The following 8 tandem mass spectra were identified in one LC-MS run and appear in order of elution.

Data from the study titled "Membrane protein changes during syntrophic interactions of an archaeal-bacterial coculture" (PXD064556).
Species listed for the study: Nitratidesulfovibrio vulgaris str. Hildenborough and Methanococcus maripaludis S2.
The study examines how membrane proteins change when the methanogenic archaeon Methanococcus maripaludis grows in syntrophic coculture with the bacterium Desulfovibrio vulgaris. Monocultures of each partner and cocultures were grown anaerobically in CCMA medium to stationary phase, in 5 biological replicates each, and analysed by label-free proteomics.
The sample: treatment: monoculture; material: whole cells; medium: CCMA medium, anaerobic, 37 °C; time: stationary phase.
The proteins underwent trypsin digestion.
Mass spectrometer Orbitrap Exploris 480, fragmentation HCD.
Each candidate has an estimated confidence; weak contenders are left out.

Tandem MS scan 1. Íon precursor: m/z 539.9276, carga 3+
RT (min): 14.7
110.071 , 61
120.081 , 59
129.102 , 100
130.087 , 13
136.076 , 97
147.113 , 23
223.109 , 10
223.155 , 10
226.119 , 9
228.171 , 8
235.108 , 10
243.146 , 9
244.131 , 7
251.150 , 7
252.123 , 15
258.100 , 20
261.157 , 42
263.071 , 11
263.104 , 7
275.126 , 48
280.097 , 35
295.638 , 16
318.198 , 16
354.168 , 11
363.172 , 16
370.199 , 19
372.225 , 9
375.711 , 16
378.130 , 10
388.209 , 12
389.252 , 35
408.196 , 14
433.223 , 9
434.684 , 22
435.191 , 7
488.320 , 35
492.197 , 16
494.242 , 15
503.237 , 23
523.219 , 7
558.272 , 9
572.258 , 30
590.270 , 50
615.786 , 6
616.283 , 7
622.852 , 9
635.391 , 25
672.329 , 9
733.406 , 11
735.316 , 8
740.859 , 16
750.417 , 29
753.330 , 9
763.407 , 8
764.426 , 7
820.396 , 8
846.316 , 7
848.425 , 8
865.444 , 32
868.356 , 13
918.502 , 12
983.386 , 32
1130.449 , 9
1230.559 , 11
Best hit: HHIDSYDDFVKNK 99%
Peak assignments:
mz,ion
147.11,y1 +K
261.16,y2 +N
389.25,y3 +K
488.32,y4 +V
635.39,y5 +F
318.20,y5++
750.42,y6 +D
375.71,y6++
865.44,y7 +D
433.22,y7++
558.27,y9++ +SY
1230.56,y10 +D
615.79,y10++
672.33,y11++ +I
740.86,y12++ +H
494.24,y12+++
275.13,b2 +HH
388.21,b3 +I
503.24,b4 +D
252.12,b4++
590.27,b5 +S
295.64,b5++
753.33,b6 +Y
868.36,b7 +D
434.68,b7++
983.39,b8 +D
492.20,b8++
1130.45,b9 +F
129.10,y1-H2O
130.09,y1-NH3
243.15,y2-H2O
244.13,y2-NH3
372.23,y3-NH3
370.20,b3-H2O
572.26,b5-H2O
735.32,b6-H2O
223.16,internal HI-CO
228.17,internal VK
235.11,internal DF-CO
251.15,internal HI
263.10,internal DF
378.13,internal DDF
110.07,Imm-H
120.08,Imm-F
136.08,Imm-Y
616.28,y10++ 13C

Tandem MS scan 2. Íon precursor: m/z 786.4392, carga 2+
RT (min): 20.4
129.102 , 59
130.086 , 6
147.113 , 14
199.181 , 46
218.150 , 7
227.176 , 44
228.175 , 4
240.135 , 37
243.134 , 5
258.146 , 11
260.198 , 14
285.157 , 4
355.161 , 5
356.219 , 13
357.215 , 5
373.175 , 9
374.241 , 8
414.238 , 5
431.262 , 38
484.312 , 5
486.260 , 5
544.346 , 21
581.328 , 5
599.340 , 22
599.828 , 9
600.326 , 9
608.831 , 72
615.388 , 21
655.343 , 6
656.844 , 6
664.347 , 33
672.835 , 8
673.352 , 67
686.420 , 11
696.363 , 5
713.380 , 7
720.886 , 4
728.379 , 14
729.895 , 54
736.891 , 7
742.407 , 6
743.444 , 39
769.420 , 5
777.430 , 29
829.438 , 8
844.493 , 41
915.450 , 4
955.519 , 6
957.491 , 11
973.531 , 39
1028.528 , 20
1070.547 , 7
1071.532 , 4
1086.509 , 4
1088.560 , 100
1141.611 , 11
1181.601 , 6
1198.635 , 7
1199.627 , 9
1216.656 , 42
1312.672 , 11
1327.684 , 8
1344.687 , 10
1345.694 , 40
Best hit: ILEKDETGAALGNLK 99%
Peak assignments:
mz,ion
147.11,y1 +K
260.20,y2 +L
374.24,y3 +N
431.26,y4 +G
544.35,y5 +L
615.39,y6 +A
686.42,y7 +A
743.44,y8 +G
844.49,y9 +T
973.53,y10 +E
1088.56,y11 +D
1216.66,y12 +K
608.83,y12++
1345.69,y13 +E
673.35,y13++
729.90,y14++ +L
227.18,b2 +IL
356.22,b3 +E
484.31,b4 +K
599.34,b5 +D
728.38,b6 +E
829.44,b7 +T
957.49,b9 +GA
1028.53,b10 +A
1141.61,b11 +L
1198.64,b12 +G
1312.67,b13 +N
656.84,b13++
713.38,b14++ +L
129.10,y1-H2O
130.09,y1-NH3
357.22,y3-NH3
414.24,y4-NH3
955.52,y10-H2O
1070.55,y11-H2O
1071.53,y11-NH3
1199.63,y12-NH3
1327.68,y13-H2O
664.35,y13-H2O++
720.89,y14-H2O++
581.33,b5-H2O
1181.60,b12-NH3
199.18,a2
777.43,p-H2O++
240.14,internal EK-H2O
243.13,internal LE
258.15,internal EK
285.16,internal LGN
355.16,internal EKD-H2O
373.18,internal EKD
486.26,internal LEKD

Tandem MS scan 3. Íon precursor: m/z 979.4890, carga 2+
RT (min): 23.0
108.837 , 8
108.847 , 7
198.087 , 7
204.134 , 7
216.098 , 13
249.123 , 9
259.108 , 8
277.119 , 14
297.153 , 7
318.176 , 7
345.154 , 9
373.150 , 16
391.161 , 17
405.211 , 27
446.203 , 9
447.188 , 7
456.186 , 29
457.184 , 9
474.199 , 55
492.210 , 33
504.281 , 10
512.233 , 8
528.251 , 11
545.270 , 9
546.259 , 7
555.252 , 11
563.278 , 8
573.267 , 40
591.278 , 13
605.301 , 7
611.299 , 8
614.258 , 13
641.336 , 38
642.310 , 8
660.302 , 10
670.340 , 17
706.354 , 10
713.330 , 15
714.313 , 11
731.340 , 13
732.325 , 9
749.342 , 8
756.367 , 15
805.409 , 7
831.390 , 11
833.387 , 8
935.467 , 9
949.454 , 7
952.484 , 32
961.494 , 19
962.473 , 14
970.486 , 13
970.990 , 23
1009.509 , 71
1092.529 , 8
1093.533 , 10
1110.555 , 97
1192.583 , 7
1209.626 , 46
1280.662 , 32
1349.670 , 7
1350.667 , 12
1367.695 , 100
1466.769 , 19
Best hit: EFNTVSAVTGPVDHVSNGK 99%
Peak assignments:
mz,ion
204.13,y2 +GK
318.18,y3 +N
405.21,y4 +S
504.28,y5 +V
641.34,y6 +H
756.37,y7 +D
952.48,y9 +PV
1009.51,y10 +G
1110.56,y11 +T
1209.63,y12 +V
1280.66,y13 +A
1367.70,y14 +S
1466.77,y15 +V
277.12,b2 +EF
391.16,b3 +N
492.21,b4 +T
591.28,b5 +V
749.34,b7 +SA
949.45,b9 +VT
935.47,y9-NH3
1093.53,y11-NH3
1349.67,y14-H2O
1350.67,y14-NH3
259.11,b2-H2O
373.15,b3-H2O
474.20,b4-H2O
573.27,b5-H2O
660.30,b6-H2O
731.34,b7-H2O
732.33,b7-NH3
831.39,b8-NH3
249.12,a2
970.49,p-H2O++
198.09,internal NT-H2O
216.10,internal NT
970.99,p-H2O++ 13C

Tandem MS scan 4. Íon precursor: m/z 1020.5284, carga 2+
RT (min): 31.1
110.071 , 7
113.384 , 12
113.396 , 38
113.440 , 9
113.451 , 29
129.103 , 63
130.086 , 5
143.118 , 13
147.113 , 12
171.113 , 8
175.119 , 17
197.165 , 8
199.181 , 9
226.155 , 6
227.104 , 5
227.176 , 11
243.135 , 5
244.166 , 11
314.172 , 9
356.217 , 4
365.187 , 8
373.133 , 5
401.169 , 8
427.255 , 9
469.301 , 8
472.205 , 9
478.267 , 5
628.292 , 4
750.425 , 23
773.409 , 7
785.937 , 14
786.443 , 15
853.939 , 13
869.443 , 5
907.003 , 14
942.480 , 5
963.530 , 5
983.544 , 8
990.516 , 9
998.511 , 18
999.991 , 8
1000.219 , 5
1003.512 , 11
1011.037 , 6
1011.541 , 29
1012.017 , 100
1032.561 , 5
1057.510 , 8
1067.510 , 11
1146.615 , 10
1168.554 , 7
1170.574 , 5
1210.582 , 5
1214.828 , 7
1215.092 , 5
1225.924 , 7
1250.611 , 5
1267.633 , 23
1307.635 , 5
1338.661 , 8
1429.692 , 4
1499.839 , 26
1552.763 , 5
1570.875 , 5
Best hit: RVMWTVPLPGQMGFHQR 90%
Peak assignments:
mz,ion
175.12,y1 +R
1057.51,y9
1170.57,y10 +L
1267.63,y11 +P
942.48,y16++
773.41,b6
983.54,b8 +PL
869.44,b15++
472.21,y8-NH3++
1250.61,y11-NH3
1012.02,p-NH3++
110.07,Imm-H

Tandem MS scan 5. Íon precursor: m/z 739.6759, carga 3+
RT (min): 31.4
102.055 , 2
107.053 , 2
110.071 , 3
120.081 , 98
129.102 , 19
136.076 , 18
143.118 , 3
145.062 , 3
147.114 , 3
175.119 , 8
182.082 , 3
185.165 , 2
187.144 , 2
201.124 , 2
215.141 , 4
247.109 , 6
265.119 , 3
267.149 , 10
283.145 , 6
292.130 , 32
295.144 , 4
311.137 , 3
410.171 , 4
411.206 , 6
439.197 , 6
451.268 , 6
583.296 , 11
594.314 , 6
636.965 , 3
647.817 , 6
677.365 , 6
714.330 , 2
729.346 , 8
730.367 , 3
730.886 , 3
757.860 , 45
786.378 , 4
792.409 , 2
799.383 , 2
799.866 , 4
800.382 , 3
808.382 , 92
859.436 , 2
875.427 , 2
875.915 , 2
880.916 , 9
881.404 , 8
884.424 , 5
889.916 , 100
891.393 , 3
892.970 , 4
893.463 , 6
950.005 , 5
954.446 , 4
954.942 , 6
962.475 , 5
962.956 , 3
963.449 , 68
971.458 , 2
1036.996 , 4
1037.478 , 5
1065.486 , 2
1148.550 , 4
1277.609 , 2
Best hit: SGFFYTGYESMNRPEIYR 99%
Peak assignments:
mz,ion
175.12,y1 +R
451.27,y3 +IY
677.37,y5 +PE
583.30,y9++
647.82,y10++ +E
729.35,y11++ +Y
757.86,y12++ +G
808.38,y13++ +T
889.92,y14++ +Y
963.45,y15++ +F
1065.49,y17++ +GF
145.06,b2 +SG
292.13,b3 +F
439.20,b4 +F
1148.55,y9-NH3
1277.61,y10-NH3
799.38,y13-H2O++
799.87,y13-NH3++
880.92,y14-H2O++
881.40,y14-NH3++
954.45,y15-H2O++
954.94,y15-NH3++
411.21,a4
247.11,internal YT-H2O
265.12,internal YT
267.15,internal FF-CO
283.15,internal FY-CO
295.14,internal FF
311.14,internal FY
102.06,Imm-E
120.08,Imm-F
136.08,Imm-Y

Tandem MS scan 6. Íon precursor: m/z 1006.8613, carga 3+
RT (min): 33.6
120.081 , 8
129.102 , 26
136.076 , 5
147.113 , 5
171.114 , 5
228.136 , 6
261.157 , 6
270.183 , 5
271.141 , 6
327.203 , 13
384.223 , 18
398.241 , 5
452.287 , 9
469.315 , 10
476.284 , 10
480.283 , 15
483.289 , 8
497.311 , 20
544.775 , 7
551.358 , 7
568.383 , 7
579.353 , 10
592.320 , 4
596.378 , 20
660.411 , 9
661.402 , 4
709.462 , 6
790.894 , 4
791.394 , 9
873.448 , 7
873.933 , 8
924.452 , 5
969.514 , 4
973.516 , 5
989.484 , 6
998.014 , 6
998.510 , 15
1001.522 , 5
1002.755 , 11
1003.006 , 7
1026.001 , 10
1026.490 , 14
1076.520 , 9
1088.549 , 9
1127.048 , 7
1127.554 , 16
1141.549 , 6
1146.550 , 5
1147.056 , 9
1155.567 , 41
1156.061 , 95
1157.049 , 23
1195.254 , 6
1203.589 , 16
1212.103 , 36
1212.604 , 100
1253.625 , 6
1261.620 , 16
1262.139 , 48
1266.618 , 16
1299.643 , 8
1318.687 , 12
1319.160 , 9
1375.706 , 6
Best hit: LGVNLVIGTTGFTPEQRAEMEDAISKNK 90%
Peak assignments:
mz,ion
147.11,y1 +K
261.16,y2 +N
476.28,y4 +SK
660.41,y6 +AI
1026.00,y18++
1076.52,y19++ +T
1127.05,y20++ +T
1155.57,y21++ +G
1212.10,y22++ +I
171.11,b2 +LG
270.18,b3 +V
384.22,b4 +N
497.31,b5 +L
596.38,b6 +V
709.46,b7 +I
129.10,y1-H2O
1146.55,y10-H2O
1147.06,y21-NH3++
1203.59,y22-NH3++
480.28,b5-NH3
579.35,b6-NH3
469.32,a5
568.38,a6
271.14,internal GVN
327.20,internal VNL
120.08,Imm-F
1127.55,y20++ 13C
1156.06,y21++ 13C
1212.60,y22++ 13C

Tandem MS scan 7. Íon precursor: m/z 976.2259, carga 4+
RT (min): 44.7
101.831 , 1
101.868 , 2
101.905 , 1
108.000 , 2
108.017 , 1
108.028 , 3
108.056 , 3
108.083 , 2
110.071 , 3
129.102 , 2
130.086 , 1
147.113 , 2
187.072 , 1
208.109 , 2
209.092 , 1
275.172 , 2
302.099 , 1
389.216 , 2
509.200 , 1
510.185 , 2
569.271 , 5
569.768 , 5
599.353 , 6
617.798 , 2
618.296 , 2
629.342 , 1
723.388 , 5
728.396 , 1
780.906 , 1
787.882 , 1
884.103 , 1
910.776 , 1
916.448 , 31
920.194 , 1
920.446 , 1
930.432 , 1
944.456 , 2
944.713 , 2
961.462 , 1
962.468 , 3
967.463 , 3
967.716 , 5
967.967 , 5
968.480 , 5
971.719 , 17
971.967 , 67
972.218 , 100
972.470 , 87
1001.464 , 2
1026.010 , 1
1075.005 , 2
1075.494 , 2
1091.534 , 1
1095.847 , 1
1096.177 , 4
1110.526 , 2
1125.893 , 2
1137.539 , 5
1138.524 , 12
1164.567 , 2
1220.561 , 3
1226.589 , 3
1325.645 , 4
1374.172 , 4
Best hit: QPGEDYKTVHPPLEEMDFVEDYARDLVEPLNGAK 90%
Peak assignments:
mz,ion
147.11,y1 +K
275.17,y3 +GA
389.22,y4 +N
599.35,y6 +PL
728.40,y7 +E
723.39,y13++
780.91,y14++ +D
1026.01,y18++
1091.53,y19++ +M
1325.65,y23++
884.10,y23+++
1374.17,y24++ +P
916.45,y24+++
1125.89,y29+++
129.10,y1-H2O
130.09,y1-NH3
208.11,b2-H2O
209.09,b2-NH3
509.20,b5-H2O
510.19,b5-NH3
1001.46,b9-NH3
1137.54,b10-H2O
1138.52,b10-NH3
569.27,b10-H2O++
569.77,b10-NH3++
617.80,b11-H2O++
618.30,b11-NH3++
787.88,b14-NH3++
971.72,p-H2O++++
971.97,p-NH3++++
187.07,internal GE
302.10,internal GED
110.07,Imm-H
972.22,p-NH3++++ 13C
972.47,p-NH3++++ 13C2

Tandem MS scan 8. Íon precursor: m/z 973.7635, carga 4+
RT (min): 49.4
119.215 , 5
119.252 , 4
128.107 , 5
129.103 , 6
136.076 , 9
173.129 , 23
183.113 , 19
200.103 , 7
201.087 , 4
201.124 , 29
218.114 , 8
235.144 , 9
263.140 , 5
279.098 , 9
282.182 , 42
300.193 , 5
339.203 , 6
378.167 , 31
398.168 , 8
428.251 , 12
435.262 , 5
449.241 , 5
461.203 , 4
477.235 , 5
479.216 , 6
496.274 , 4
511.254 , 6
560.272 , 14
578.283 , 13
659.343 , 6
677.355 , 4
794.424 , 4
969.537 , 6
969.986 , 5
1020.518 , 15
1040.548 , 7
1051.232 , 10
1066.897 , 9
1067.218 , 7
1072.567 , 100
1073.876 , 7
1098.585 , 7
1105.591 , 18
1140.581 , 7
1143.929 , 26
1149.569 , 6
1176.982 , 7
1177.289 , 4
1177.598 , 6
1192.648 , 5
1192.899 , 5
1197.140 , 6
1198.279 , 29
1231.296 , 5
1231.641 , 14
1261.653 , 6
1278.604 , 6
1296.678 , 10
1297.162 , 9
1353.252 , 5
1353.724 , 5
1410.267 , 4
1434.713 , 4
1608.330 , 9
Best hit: VTVYDVPANDLIAKLAEKLKEM[Oxidation]GVEEPEWTNFVK 90%
Peak assignments:
mz,ion
794.42,y6
1020.52,y8 +PE
1149.57,y9 +E
1278.60,y10 +E
1434.71,y12 +GV
1140.58,y19++
1296.68,y22++ +AKL
1608.33,y28++
1072.57,y28+++
1105.59,y29+++ +V
1143.93,y30+++ +D
1198.28,y31+++ +Y
1231.30,y32+++ +V
201.12,b2 +VT
300.19,b3 +V
578.28,b5 +YD
677.36,b6 +V
129.10,y1-H2O
183.11,b2-H2O
282.18,b3-H2O
560.27,b5-H2O
659.34,b6-H2O
1353.72,b13-H2O
173.13,a2
201.09,internal AE
235.14,internal VY-CO
263.14,internal VY
279.10,internal YD
378.17,internal VYD
398.17,internal PAND
477.24,internal VYDV
479.22,internal TVYD
511.25,internal PANDL
136.08,Imm-Y
1231.64,y32+++ 13C